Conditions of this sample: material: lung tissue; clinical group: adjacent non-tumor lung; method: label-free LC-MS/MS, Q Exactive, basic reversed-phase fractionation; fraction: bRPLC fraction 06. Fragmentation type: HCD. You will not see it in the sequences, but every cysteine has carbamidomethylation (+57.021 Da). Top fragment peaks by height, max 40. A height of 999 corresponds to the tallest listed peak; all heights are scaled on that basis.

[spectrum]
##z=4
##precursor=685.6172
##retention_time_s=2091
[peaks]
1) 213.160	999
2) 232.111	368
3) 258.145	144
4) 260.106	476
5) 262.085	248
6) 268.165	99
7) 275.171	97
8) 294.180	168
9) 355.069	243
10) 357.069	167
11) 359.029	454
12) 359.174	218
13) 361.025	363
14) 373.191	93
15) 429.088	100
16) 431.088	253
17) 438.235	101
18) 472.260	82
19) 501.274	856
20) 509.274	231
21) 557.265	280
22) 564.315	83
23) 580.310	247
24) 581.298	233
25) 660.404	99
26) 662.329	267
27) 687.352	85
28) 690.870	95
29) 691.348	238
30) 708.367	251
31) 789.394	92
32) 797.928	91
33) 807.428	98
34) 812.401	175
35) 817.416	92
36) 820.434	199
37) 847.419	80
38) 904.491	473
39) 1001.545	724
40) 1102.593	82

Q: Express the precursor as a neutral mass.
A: 2738.440 Da. Working: subtract the proton mass 1.00728 from the m/z, then multiply by 4.

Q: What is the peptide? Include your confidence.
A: VLVCVLAHHFGKEFTPPVQAAYQK
Match probability: 99%

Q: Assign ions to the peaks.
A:
213.16,b2
232.11,int(VC-CO)
258.15,y2-NH3
260.11,int(VC)
275.17,y2
294.18,int(PPV)
359.17,int(VCV)
373.19,int(LVC)
438.24,y3
472.26,b4
501.27,y9++
509.27,y4
564.32,int(PPVQAA)
580.31,y5
662.33,y17+++
691.35,y6-NH3
708.37,y6
807.43,y7
847.42,y15-NH3++
904.49,y8
1001.55,y9
1102.59,y10

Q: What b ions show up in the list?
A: b2 and b4.

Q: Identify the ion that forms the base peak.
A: Ion b2 is the peak at m/z 213.160: the first 2 residues (VL), charge 1+.